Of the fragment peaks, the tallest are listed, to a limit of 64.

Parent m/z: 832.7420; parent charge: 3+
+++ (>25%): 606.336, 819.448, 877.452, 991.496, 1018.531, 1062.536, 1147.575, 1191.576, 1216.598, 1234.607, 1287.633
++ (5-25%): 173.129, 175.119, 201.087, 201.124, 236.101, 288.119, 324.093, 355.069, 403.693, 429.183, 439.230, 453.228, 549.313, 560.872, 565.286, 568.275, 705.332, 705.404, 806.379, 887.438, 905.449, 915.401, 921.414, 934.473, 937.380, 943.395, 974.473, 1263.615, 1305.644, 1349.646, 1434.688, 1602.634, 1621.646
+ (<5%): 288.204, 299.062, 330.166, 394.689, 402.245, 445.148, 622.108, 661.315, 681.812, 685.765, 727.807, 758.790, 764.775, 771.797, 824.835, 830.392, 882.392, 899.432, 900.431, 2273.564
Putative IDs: {"SIETHHTVLESAEAGDNVGFNLR": "very strong"}
Modified residues: none; Chemical formula: C106H166N32O38; Calculated monoisotopic mass: 2495.2041 Da; Error: +0.0 ppm; Intensity explained: 79%; Bonds covered: 20 of 22; Source protein: Elongation factor 1-alpha (ef1a, A0A060HQ54); Residues: 279-301; Protein's organism: Nitrososphaera viennensis
Annotation: 173.129 [a2], 175.119 [y1], 201.087 [int(AE)], 201.124 [b2], 288.119 [int(ESA)], 288.204 [y2], 330.166 [b3], 394.689 [b7-18^2], 402.245 [y3], 403.693 [b7^2], 453.228 [b8^2], 549.313 [y4], 565.286 [b10-18^2], 568.275 [b5], 606.336 [y5], 705.332 [b6], 705.404 [y6], 806.379 [b7], 819.448 [y7], 830.392 [b16-18^2], 877.452 [a8], 887.438 [b8-18], 905.449 [b8], 934.473 [y8], 991.496 [y9], 1018.531 [b9], 1062.536 [y10], 1147.575 [b10], 1191.576 [y11], 1216.598 [b11-18], 1234.607 [b11], 1287.633 [b12-18], 1305.644 [b12], 1349.646 [y13], 1434.688 [b13]

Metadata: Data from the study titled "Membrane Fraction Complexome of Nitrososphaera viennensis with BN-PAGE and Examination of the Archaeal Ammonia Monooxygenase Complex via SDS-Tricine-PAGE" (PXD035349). The specimen is from Nitrososphaera viennensis EN76. Sample conditions: strain: EN76; material: membrane fraction; medium: freshwater medium with ammonium chloride and pyruvate; setting: continuous bioreactor culture; extract: n-dodecyl-beta-D-maltoside solubilised membrane proteins, gel bands. The peptides result from digestion with trypsin. The data come from Q Exactive HF. Processing: isotope clusters collapsed and converted to charge 1; other peaks left as measured.